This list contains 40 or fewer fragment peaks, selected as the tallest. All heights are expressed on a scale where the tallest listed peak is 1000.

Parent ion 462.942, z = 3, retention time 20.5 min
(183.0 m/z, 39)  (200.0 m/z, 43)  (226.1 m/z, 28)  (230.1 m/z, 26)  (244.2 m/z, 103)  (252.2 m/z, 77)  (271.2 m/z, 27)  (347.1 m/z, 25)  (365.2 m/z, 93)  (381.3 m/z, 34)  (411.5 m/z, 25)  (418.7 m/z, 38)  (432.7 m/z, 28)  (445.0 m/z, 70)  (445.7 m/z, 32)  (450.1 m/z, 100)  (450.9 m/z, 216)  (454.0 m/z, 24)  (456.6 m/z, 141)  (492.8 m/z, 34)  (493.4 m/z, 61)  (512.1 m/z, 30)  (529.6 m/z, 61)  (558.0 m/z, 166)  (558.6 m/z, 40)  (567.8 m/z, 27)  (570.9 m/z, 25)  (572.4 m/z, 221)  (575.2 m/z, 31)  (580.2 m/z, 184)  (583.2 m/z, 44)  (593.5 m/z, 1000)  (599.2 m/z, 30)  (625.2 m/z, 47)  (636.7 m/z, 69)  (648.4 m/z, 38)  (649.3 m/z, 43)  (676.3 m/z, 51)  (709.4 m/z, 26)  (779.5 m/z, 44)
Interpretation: HNIPITKLPEPK 99%
Modifications: none
Calculated mass: 1385.8031 Da
Intensity explained: 15%
Peak identities: {"b10^2": 572.4, "y2": 244.2, "b3": 365.2, "b2": 252.2, "y9^2": 512.1}

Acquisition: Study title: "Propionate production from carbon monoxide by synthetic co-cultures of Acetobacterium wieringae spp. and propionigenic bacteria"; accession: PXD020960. Species listed for the study: Acetobacterium wieringae and Anaerotignum neopropionicum DSM 3847. The sample: strain: Acetobacterium wieringae strain JM + Anaerotignum neopropionicum DSM 3847; material: cell pellet; treatment: carbon monoxide with 20 mM acetate; medium: basal medium with 1 mM formate, 0.1 g/L yeast extract, 20 mM acetate, CO/N2/CO2 (50:30:20) headspace; time: day 15; extract: SDS lysate, in-gel trypsin digest; fraction: gel slice 1. Enzymatic digestion was performed using trypsin. Recorded with CID fragmentation (instrument: LTQ Orbitrap). Fragment tolerance: 0.5 m/z.